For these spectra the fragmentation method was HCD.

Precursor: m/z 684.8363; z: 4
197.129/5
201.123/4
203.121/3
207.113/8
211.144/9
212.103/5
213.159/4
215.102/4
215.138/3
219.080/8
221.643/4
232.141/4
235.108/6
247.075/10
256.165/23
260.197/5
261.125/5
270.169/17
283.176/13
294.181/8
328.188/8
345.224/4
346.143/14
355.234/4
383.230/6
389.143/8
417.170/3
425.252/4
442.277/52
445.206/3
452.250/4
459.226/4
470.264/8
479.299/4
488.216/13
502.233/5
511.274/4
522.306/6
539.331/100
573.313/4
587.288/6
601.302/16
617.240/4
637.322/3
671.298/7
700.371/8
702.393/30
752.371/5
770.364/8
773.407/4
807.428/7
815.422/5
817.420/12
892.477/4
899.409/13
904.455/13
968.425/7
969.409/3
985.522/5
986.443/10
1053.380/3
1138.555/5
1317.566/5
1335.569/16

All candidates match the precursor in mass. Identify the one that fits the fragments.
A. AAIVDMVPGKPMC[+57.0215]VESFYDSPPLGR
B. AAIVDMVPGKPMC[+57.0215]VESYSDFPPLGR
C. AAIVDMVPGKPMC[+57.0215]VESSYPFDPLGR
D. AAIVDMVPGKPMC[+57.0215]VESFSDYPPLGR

D

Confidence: 99%
Labelled peaks:
m/z 539.331: y5
m/z 442.277: y4
m/z 702.393: y6
m/z 256.165: b3
m/z 270.169: y5 2+
m/z 601.302: b6
m/z 346.143: VDM internal
m/z 283.176: PGK internal
m/z 904.455: y8
m/z 817.420: y7
m/z 247.075: DM internal
m/z 211.144: PL internal
m/z 328.188: IVD internal
m/z 207.113: SF-CO internal
m/z 700.371: b7
m/z 470.264: b5
m/z 219.080: DM-CO internal
m/z 671.298: PGKPMC[+57.0215] internal
m/z 522.306: y5-NH3
m/z 235.108: SF internal
m/z 1138.555: y10
m/z 197.129: VP internal
m/z 261.125: YP internal
m/z 617.240: PMC[+57.0215]VE internal
m/z 425.252: y4-NH3
m/z 452.250: b5-H2O
m/z 232.141: y2
m/z 355.234: b4
m/z 345.224: y3
m/z 511.274: PGKPM internal
m/z 215.102: VD internal
m/z 221.643: y4 2+
m/z 213.159: IV internal
m/z 459.226: IVDM internal